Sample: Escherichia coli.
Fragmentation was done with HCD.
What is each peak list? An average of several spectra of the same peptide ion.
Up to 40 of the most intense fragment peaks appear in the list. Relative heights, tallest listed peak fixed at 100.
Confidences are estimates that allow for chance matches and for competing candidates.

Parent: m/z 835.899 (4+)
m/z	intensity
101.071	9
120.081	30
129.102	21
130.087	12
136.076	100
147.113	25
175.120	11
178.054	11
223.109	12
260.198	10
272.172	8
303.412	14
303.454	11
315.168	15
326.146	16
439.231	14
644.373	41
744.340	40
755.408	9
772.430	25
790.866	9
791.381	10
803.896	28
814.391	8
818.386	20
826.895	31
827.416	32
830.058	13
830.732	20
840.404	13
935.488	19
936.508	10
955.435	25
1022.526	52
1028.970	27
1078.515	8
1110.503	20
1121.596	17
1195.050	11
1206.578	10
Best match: STHISSSYSKQPGYGVN(+0.98)DFYVSYQGQQALK [high, 99%]
Chemical formula: C149H218N38O50; Calculated mass: 3339.5684 Da
Annotation:
101.071	9	imm. Q
120.081	30	imm. F
129.102	21	y1-H2O
130.087	12	y1-NH3
136.076	100	imm. Y
147.113	25	y1
175.120	11	?
178.054	11	?
223.109	12	?
260.198	10	y2
272.172	8	?
303.412	14	?
303.454	11	?
315.168	15	?
326.146	16	b3
439.231	14	b4
644.373	41	y6
744.340	40	?
755.408	9	y7-NH3
772.430	25	y7
790.866	9	b15++
791.381	10	b15++ 13C
803.896	28	?
814.391	8	?
818.386	20	?
826.895	31	?
827.416	32	?
830.058	13	?
830.732	20	?
840.404	13	b16++
935.488	19	y8
936.508	10	?
955.435	25	b18++
1022.526	52	y9
1028.970	27	b19++
1078.515	8	b10
1110.503	20	b20++
1121.596	17	y10
1195.050	11	b22-NH3++
1206.578	10	b11